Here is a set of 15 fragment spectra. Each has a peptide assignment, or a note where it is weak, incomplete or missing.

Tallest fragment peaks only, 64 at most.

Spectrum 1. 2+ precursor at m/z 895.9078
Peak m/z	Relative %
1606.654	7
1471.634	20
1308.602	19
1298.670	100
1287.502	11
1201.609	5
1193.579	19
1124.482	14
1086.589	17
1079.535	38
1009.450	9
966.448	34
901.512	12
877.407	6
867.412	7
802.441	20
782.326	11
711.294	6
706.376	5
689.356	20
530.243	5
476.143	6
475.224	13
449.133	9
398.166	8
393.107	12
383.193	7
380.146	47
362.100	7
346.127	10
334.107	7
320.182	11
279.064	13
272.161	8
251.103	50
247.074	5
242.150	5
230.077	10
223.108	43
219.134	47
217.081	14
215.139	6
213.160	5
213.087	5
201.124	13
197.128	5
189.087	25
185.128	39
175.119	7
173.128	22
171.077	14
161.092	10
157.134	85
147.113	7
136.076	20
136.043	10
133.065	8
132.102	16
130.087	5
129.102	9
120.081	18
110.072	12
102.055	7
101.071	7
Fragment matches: 132.10 = y1; 219.13 = y2; 320.18 = y3; 185.13 = b2; 272.16 = b3; 530.24 = b5; 966.45 = b9; 1079.54 = b10; 1193.58 = b11; 1308.60 = b12; 1471.63 = b13; 201.12 = y2-H2O; 383.19 = b4-H2O; 877.41 = b8-H2O; 157.13 = a2; 346.13 = internal-SEE; 393.11 = internal-NDM[Dioxidation]; 102.06 = E immonium; 110.07 = H immonium
Proposed peptide: AISEELDHALNDM[Dioxidation]TSI (55%) or AISEELDHALNDM[Dioxidation]TSL (35%)
Measured neutral mass: 1789.801 Da

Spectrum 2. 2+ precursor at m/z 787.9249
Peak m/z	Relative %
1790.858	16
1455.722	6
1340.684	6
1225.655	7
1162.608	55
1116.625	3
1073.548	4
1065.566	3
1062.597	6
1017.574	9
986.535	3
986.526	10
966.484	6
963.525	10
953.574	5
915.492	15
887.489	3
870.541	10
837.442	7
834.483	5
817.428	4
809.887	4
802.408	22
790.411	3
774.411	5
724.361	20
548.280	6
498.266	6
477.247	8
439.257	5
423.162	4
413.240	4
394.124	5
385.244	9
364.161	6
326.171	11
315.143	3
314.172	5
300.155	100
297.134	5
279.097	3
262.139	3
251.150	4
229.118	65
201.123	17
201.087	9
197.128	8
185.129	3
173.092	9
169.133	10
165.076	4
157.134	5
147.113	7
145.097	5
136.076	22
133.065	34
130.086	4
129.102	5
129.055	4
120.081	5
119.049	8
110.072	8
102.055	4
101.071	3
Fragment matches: 498.27 = y5; 724.36 = y7; 837.44 = y8; 966.48 = y9; 1162.61 = y11; 229.12 = b2; 300.16 = b3; 413.24 = b4; 201.12 = a2; 385.24 = a4; 157.13 = internal-AL-CO; 169.13 = internal-PV-CO; 173.09 = internal-EA-CO; 185.13 = internal-AL; 197.13 = internal-PV; 201.09 = internal-EA; 251.15 = internal-HI; 314.17 = internal-EAL; 326.17 = internal-PVE; 364.16 = internal-PEH; 439.26 = internal-LPVE; 477.25 = internal-LPEH; 548.28 = internal-PEHIA; 102.06 = E immonium; 110.07 = H immonium
Proposed peptide: VEALPVELPEHIASA (99%)
Chemical formula: C71H115N17O23
Calculated mass: 1573.8352 Da
Precursor error: +0.0 ppm
Measured neutral mass: 1573.835 Da

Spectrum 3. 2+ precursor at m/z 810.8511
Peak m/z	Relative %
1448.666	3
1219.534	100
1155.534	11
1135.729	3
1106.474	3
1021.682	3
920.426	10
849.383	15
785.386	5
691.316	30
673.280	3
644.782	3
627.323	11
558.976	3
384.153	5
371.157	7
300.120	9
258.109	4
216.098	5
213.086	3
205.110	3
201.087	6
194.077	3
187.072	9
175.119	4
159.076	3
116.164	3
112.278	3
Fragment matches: 175.12 = y1; 691.32 = y7; 849.38 = y9; 920.43 = y10; 1106.47 = y12; 1219.53 = y13; 187.07 = b2; 258.11 = b3; 627.32 = y7-CH4SO; 785.39 = y9-CH4SO; 1155.53 = y13-CH4SO; 644.78 = y14-H2O++; 384.15 = b5-H2O; 159.08 = a2; 201.09 = internal-EA; 216.10 = internal-AGS; 300.12 = internal-P[Oxidation]GE; 371.16 = internal-P[Oxidation]GEA
Proposed peptide: GEAGSP[Oxidation]GEAGTP[Oxidation]GAM[Oxidation]GAR (40%)
Measured neutral mass: 1619.688 Da

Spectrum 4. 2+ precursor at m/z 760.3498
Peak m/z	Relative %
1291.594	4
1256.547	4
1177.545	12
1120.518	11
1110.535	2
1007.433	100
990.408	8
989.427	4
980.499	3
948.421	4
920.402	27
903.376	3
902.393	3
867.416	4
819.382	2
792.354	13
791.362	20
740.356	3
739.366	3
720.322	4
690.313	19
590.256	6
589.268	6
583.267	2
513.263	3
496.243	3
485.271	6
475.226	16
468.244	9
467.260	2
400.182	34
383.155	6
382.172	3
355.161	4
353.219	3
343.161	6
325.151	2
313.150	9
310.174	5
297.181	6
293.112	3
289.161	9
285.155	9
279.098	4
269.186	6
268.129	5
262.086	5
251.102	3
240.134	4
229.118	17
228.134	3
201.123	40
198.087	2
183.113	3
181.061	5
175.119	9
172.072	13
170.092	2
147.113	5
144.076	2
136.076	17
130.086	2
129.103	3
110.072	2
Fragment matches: 175.12 = y1; 289.16 = y2; 475.23 = y4; 589.27 = y5; 690.31 = y6; 791.36 = y7; 920.40 = y8; 1007.43 = y9; 1120.52 = y10; 1177.55 = y11; 1291.59 = y12; 229.12 = b2; 343.16 = b3; 400.18 = b4; 513.26 = b5; 902.39 = y8-H2O; 903.38 = y8-NH3; 989.43 = y9-H2O; 990.41 = y9-NH3; 325.15 = b3-H2O; 382.17 = b4-H2O; 383.16 = b4-NH3; 496.24 = b5-NH3; 583.27 = b6-NH3; 201.12 = a2; 485.27 = a5; 144.08 = internal-NG-CO; 172.07 = internal-NG; 228.13 = internal-LN; 285.16 = internal-LNG
Proposed peptide: DLNGLSETTNGENR (75%)
Measured neutral mass: 1518.685 Da

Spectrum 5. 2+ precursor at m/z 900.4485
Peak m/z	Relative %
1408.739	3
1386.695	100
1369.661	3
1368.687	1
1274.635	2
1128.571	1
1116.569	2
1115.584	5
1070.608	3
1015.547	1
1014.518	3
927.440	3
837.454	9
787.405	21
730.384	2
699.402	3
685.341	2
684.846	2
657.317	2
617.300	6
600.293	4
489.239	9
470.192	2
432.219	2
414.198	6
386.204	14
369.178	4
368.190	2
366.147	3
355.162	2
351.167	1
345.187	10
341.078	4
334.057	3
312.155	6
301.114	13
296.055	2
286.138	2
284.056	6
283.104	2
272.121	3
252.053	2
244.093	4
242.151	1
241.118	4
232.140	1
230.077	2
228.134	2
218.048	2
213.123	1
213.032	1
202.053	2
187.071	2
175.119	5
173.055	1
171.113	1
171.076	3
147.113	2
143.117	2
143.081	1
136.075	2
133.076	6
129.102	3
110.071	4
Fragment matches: 175.12 = y1; 232.14 = y2; 345.19 = y3; 432.22 = y4; 489.24 = y5; 617.30 = y6; 730.38 = y7; 787.41 = y8; 1014.52 = y10; 1115.58 = y11; 1386.70 = y14; 173.06 = b2; 244.09 = b3; 301.11 = b4; 414.20 = b5; 1368.69 = b15; 1369.66 = y14-NH3; 684.85 = y14-H2O++; 685.34 = y14-NH3++; 283.10 = b4-H2O; 386.20 = a5; 143.08 = internal-P[Oxidation]G-CO; 143.12 = internal-GL-CO; 171.08 = internal-P[Oxidation]G; 171.11 = internal-GL; 187.07 = internal-DA; 228.13 = internal-NI; 242.15 = internal-LQ; 272.12 = internal-P[Oxidation]GT
Proposed peptide: GDAGLP[Oxidation]GTTNIGLQGSP[Oxidation]GR (70%)
Measured neutral mass: 1798.882 Da

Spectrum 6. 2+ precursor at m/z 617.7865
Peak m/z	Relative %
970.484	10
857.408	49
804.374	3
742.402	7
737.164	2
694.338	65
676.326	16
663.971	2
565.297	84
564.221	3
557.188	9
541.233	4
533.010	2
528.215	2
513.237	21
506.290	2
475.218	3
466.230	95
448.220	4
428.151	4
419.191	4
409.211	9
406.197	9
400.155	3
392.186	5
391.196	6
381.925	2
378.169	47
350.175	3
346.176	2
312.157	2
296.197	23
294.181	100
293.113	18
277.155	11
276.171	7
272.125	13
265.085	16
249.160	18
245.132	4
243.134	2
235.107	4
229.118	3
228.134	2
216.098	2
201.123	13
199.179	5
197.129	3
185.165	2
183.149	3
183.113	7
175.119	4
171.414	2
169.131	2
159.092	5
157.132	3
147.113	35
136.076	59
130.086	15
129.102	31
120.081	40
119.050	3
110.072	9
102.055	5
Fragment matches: 147.11 = y1; 294.18 = y2; 409.21 = y3; 466.23 = y4; 565.30 = y5; 694.34 = y6; 857.41 = y7; 970.48 = y8; 265.09 = b2; 378.17 = b3; 541.23 = b4; 129.10 = y1-H2O; 130.09 = y1-NH3; 276.17 = y2-H2O; 277.16 = y2-NH3; 391.20 = y3-H2O; 448.22 = y4-H2O; 676.33 = y6-H2O; 350.18 = a3; 513.24 = a4; 201.12 = internal-EV-CO; 229.12 = internal-EV; 272.13 = internal-VGD; 293.11 = internal-YE; 406.20 = internal-LYE; 419.19 = internal-VGDF; 428.15 = internal-C[Trioxidation]LY; 557.19 = internal-C[Trioxidation]LYE; 102.06 = E immonium; 120.08 = F immonium; 136.08 = Y immonium
Proposed peptide: IC[Trioxidation]LYEVGDFK (90%)
Chemical formula: C55H83N11O19S
Calculated mass: 1233.5587 Da
Precursor error: -0.2 ppm
Protein: Crystallin, beta B1,-like 2 (crybb1l2, A7E2K5)
Measured neutral mass: 1233.558 Da

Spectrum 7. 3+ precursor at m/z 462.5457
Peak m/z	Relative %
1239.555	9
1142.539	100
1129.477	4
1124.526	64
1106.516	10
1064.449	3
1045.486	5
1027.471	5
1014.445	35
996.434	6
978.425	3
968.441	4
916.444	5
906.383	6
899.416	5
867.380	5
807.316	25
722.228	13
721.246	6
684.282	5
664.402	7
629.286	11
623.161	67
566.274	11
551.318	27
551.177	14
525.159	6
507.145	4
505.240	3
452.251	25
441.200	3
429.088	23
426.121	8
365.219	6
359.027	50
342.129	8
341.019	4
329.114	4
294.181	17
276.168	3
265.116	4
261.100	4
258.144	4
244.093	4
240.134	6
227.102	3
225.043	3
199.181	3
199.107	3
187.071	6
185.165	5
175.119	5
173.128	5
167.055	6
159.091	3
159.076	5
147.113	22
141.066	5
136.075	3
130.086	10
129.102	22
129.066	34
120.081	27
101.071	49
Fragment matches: 147.11 = y1; 294.18 = y2; 365.22 = y3; 452.25 = y4; 551.32 = y5; 664.40 = y6; 916.44 = y8; 1045.49 = y9; 1142.54 = y10; 629.29 = y11++; 129.07 = b2; 244.09 = b3; 623.16 = b6; 722.23 = b7; 129.10 = y1-H2O; 130.09 = y1-NH3; 899.42 = y8-NH3; 1027.47 = y9-H2O; 1124.53 = y10-H2O; 1239.56 = y11-H2O; 101.07 = a2; 141.07 = internal-SA-H2O; 159.08 = internal-SA; 187.07 = internal-AD; 199.11 = internal-PE-CO; 227.10 = internal-PE; 240.13 = internal-VSA-H2O; 258.14 = internal-VSA; 342.13 = internal-DPE; 120.08 = F immonium
Proposed peptide: GADPEDVIVSAFK plus a calcium ion in place of two protons (+37.947 Da), site not determined (90%)
Measured neutral mass: 1384.615 Da

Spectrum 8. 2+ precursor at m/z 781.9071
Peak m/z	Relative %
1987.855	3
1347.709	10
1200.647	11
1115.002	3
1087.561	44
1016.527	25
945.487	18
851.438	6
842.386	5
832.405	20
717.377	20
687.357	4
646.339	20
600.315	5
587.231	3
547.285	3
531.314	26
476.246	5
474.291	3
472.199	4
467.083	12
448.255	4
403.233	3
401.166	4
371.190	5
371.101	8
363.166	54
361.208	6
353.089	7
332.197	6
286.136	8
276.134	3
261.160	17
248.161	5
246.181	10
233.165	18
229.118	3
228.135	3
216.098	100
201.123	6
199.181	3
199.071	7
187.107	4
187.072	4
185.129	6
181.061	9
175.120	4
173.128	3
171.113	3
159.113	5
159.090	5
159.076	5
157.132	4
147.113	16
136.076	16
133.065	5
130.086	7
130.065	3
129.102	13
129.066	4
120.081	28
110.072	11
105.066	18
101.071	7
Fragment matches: 147.11 = y1; 246.18 = y2; 361.21 = y3; 474.29 = y4; 531.31 = y5; 646.34 = y6; 717.38 = y7; 832.41 = y8; 945.49 = y9; 1016.53 = y10; 1087.56 = y11; 1200.65 = y12; 1347.71 = y13; 216.10 = b2; 363.17 = b3; 476.25 = b4; 547.29 = b5; 129.10 = y1-H2O; 130.09 = y1-NH3; 199.07 = b2-NH3; 600.32 = b6-H2O; 448.26 = a4; 157.13 = internal-IA-CO; 159.08 = internal-DA-CO; 171.11 = internal-GL; 185.13 = internal-IA; 187.07 = internal-DA; 201.12 = internal-LD-CO; 229.12 = internal-LD; 233.17 = internal-FI-CO; 261.16 = internal-FI; 276.13 = internal-QF; 332.20 = internal-FIA; 371.19 = internal-AALD; 401.17 = internal-N[Deamidated]GLD; 403.23 = internal-FIAA; 101.07 = Q immonium; 120.08 = F immonium
Proposed peptide: SQFIAALDAN[Deamidated]GLDVK (99%)
Chemical formula: C69H111N17O24
Calculated mass: 1561.7988 Da
Precursor error: +0.5 ppm
Protein: Apolipoprotein Bb, tandem duplicate 1 isoform X1 (apobb.1, A0A8M2B7H0)
Measured neutral mass: 1561.800 Da

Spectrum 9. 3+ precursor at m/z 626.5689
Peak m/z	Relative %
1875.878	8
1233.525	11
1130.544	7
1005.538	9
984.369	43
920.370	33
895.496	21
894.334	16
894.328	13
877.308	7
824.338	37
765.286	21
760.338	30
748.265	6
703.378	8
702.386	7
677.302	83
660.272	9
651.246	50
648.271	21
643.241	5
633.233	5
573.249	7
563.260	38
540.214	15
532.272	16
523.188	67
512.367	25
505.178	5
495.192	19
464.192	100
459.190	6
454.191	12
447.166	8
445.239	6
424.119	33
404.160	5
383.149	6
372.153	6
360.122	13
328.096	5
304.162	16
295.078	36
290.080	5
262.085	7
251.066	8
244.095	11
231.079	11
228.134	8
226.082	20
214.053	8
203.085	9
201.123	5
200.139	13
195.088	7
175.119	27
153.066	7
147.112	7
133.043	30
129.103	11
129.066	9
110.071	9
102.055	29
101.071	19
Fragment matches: 175.12 = y1; 304.16 = y2; 464.19 = y3; 563.26 = y4; 677.30 = y5; 824.34 = y6; 984.37 = y7; 295.08 = b2; 424.12 = b3; 523.19 = b4; 651.25 = b5; 765.29 = b6; 894.33 = b7; 447.17 = y3-NH3; 660.27 = y5-NH3; 760.34 = y6-CH4SO; 404.16 = y6-NH3++; 920.37 = y7-CH4SO; 505.18 = b4-H2O; 633.23 = b5-H2O; 748.27 = b6-NH3; 877.31 = b7-NH3; 495.19 = a4; 200.14 = internal-VQ-CO; 226.08 = internal-NE-H2O; 228.13 = internal-VQ; 244.10 = internal-NE; 262.09 = internal-M[Oxidation]N; 290.08 = internal-EC[Carbamidomethyl]; 372.15 = internal-QNE; 101.07 = Q immonium; 102.06 = E immonium; 133.04 = C(cam) immonium
Proposed peptide: M[Dioxidation]MEVQNEC[Carbamidomethyl]M[Oxidation]NVC[Carbamidomethyl]ER (75%) or MM[Dioxidation]EVQNEC[Carbamidomethyl]M[Oxidation]NVC[Carbamidomethyl]ER (10%)
Protein: Beta-crystallin B1 (crybb1, Q6DGZ8)
Measured neutral mass: 1876.685 Da

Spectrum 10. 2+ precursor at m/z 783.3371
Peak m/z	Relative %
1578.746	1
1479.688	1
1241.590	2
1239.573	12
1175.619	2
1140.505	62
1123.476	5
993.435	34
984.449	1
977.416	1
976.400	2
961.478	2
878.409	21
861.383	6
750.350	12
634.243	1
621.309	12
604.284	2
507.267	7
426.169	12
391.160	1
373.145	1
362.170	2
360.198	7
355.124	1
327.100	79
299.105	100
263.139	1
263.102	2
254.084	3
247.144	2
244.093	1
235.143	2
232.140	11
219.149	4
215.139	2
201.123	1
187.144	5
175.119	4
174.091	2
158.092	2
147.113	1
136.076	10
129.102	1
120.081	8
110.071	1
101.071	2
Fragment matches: 175.12 = y1; 232.14 = y2; 360.20 = y3; 507.27 = y4; 621.31 = y5; 750.35 = y6; 878.41 = y7; 993.44 = y8; 1140.51 = y9; 1239.57 = y10; 327.10 = b2; 426.17 = b3; 158.09 = y1-NH3; 604.28 = y5-NH3; 861.38 = y7-NH3; 1123.48 = y9-NH3; 299.11 = a2; 219.15 = internal-VF-CO; 235.14 = internal-YV-CO; 244.09 = internal-DQ; 247.14 = internal-VF; 263.10 = internal-FD; 263.14 = internal-YV; 362.17 = internal-VFD; 391.16 = internal-FDQ; 101.07 = Q immonium; 120.08 = F immonium; 136.08 = Y immonium
Proposed peptide: M[Dioxidation]YVFDQENFQGR (85%)
Chemical formula: C68H96N18O23S
Calculated mass: 1564.6616 Da
Precursor error: -1.3 ppm
Measured neutral mass: 1564.660 Da

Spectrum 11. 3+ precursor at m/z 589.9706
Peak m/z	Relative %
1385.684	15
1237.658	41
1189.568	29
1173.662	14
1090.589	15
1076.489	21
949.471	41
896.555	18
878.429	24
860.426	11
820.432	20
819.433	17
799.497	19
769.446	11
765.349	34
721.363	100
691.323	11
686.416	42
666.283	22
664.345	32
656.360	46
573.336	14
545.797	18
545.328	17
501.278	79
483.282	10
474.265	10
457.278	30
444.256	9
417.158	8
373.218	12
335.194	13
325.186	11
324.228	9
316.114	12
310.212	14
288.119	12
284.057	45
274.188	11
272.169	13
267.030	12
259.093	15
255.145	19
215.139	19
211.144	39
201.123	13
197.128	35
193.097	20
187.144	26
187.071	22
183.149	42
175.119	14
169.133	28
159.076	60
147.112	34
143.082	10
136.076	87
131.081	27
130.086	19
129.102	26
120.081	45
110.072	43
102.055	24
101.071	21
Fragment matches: 147.11 = y1; 457.28 = y4; 819.43 = y7; 1090.59 = y10; 545.80 = y10++; 1237.66 = y11; 159.08 = b2; 288.12 = b3; 417.16 = b4; 129.10 = y1-H2O; 130.09 = y1-NH3; 1173.66 = y11-CH4SO; 131.08 = a2; 316.11 = internal-GEE; 102.06 = E immonium; 120.08 = F immonium; 820.43 = y7 isotope
Proposed peptide: TGEEIFGTISM[Oxidation]KPNVK via the M+1 peak (98%)
Chemical formula: C77H127N19O26S
Calculated mass: 1765.8920 Da
Protein: type I protein arginine methyltransferase (prmt1, F1R3J9)
Measured neutral mass: 1766.890 Da (M+1 peak)

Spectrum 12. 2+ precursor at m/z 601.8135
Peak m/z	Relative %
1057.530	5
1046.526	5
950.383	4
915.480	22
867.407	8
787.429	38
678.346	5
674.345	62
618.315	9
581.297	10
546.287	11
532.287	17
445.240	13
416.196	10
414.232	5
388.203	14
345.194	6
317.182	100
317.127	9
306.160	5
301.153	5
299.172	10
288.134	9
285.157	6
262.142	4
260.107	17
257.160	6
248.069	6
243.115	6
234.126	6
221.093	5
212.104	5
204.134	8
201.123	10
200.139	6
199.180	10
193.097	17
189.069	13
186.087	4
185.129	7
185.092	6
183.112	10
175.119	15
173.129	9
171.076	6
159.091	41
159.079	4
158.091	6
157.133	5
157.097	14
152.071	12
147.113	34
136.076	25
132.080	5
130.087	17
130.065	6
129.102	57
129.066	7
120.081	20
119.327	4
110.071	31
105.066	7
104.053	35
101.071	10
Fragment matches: 147.11 = y1; 204.13 = y2; 317.18 = y3; 445.24 = y5; 546.29 = y6; 674.35 = y8; 787.43 = y9; 915.48 = y11; 1046.53 = y12; 157.10 = b2; 288.13 = b3; 416.20 = b5; 130.09 = y1-NH3; 299.17 = y3-H2O; 129.10 = a2; 388.20 = a5; 101.07 = internal-GA-CO; 129.07 = internal-GA; 157.13 = internal-AI-CO; 171.08 = internal-P[Oxidation]G; 185.09 = internal-AP[Oxidation]; 185.13 = internal-AI; 189.07 = internal-MG; 260.11 = internal-MGA; 301.15 = internal-ATGA; 104.05 = M immonium
Proposed peptide: GVMGAIGATGAP[Oxidation]GK (90%)
Chemical formula: C50H87N15O17S
Calculated mass: 1201.6125 Da
Precursor error: -0.1 ppm
Protein: Chihuahua (col1a1a, Q6U1J5)
Measured neutral mass: 1201.612 Da

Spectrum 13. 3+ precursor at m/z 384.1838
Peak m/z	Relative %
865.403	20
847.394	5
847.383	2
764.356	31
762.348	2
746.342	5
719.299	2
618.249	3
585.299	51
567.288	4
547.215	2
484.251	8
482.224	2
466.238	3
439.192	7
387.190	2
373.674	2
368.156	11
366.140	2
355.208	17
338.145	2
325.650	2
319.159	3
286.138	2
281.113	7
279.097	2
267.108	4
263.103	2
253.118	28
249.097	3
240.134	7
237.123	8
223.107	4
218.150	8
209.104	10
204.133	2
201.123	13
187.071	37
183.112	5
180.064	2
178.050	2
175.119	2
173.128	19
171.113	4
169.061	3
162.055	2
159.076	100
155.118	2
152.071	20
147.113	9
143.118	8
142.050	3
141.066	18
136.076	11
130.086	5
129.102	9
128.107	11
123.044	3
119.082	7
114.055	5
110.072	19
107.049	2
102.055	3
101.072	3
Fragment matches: -
Proposed peptide: none found
Measured neutral mass: 1149.530 Da

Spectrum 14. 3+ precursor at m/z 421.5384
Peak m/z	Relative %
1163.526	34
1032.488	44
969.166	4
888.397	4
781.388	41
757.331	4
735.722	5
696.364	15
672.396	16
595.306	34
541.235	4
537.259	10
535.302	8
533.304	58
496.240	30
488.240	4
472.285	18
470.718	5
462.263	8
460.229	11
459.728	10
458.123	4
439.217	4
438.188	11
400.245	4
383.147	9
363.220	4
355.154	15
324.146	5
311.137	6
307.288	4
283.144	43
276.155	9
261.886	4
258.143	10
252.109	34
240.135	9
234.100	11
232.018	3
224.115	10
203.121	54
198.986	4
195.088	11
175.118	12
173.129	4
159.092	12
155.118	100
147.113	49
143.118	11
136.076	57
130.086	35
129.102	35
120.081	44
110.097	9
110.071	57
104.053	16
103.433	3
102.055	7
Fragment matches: 147.11 = y1; 276.16 = y2; 439.22 = y3; 496.24 = y4; 595.31 = y5; 781.39 = y6; 459.73 = y7++; 488.24 = y8++; 1032.49 = y9; 1163.53 = y10; 129.10 = y1-H2O; 130.09 = y1-NH3; 258.14 = y2-H2O; 203.12 = a2; 195.09 = internal-GH; 252.11 = internal-GGH; 324.15 = internal-HW; 383.15 = internal-MGGH; 438.19 = internal-GGHW; 102.06 = E immonium; 104.05 = M immonium; 110.07 = H immonium; 136.08 = Y immonium; 159.09 = W immonium; 460.23 = y7++ isotope
Proposed peptide: VMGGHWVGYEK (99%)
Chemical formula: C58H83N15O15S
Calculated mass: 1261.5914 Da
Precursor error: +1.6 ppm
Protein: Crystallin, gamma MX,-like 2 (crygmxl2, Q4VBU2)
Measured neutral mass: 1261.593 Da

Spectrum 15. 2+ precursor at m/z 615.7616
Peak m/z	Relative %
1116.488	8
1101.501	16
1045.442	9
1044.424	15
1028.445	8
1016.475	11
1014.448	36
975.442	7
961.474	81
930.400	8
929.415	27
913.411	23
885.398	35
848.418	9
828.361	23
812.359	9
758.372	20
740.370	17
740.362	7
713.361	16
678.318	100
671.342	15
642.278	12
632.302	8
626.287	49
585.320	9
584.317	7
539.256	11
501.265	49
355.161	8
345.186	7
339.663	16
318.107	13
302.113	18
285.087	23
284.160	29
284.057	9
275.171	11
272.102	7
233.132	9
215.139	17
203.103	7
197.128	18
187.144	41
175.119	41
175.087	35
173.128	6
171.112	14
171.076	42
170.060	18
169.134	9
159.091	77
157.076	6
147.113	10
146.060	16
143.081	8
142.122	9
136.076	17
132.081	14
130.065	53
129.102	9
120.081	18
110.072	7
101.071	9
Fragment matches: 175.12 = y1; 539.26 = y4; 626.29 = y5; 828.36 = y6; 929.42 = y7; 302.11 = b2; 136.08 = Y immonium; 159.09 = W immonium
Proposed peptide: WDTW[Oxidation]SNSYR (75%)
Measured neutral mass: 1229.509 Da

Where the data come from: The biological material was derived from Danio rerio. Cleaved with trypsin. Instrument | Q Exactive. Processing: isotope clusters collapsed and converted to charge 1; other peaks left as measured.